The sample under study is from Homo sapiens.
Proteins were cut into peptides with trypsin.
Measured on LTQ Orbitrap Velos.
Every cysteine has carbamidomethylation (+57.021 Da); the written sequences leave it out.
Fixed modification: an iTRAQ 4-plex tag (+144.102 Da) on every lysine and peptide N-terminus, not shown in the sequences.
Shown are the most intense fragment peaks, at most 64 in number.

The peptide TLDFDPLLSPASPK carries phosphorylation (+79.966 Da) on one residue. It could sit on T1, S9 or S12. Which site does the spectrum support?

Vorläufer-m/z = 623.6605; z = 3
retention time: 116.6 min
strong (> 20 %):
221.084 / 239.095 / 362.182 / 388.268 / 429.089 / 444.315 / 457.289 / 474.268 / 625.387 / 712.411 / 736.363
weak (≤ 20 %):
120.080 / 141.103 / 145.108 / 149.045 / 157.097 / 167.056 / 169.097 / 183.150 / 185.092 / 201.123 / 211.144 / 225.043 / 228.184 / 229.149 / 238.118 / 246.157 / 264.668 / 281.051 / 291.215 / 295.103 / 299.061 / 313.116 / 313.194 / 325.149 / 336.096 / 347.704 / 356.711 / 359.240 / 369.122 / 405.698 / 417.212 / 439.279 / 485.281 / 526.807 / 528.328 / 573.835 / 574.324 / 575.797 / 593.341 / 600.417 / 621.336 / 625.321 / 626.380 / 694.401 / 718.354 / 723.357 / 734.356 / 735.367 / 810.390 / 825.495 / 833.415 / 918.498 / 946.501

When tested against y5++ at 362.182 and y5 at 723.357, the placement at S12 holds and the placement at S9 does not. Checked against y5++ at 362.182, b3 at 474.268 and b5 at 736.363: S12 fits, no fit for T1. The site is S12, that is, TLDFDPLLSPAS(ph)PK.

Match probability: 99%
Peaks accounted for:
120.08	immonium F
141.10	internal PA-CO
145.11	whole tag
157.10	internal SP-CO
169.10	internal PA
183.15	internal PL-CO
185.09	internal SP
201.12	internal LS
211.14	internal PL
229.15	y3-H3PO4++
246.16	b1
264.67	y4-H3PO4++
291.22	y1
313.19	y5-H3PO4++
336.10	internal PAS(ph)
356.71	y6-H3PO4++
359.24	b2
362.18	y5++
388.27	y2
405.70	y6++
457.29	y3-H3PO4
474.27	b3
528.33	y4-H3PO4
593.34	a4
621.34	b4
712.41	y6-H3PO4
718.35	b5-H2O
723.36	y5
736.36	b5
810.39	y6
825.50	y7-H3PO4
833.42	b6
946.50	b7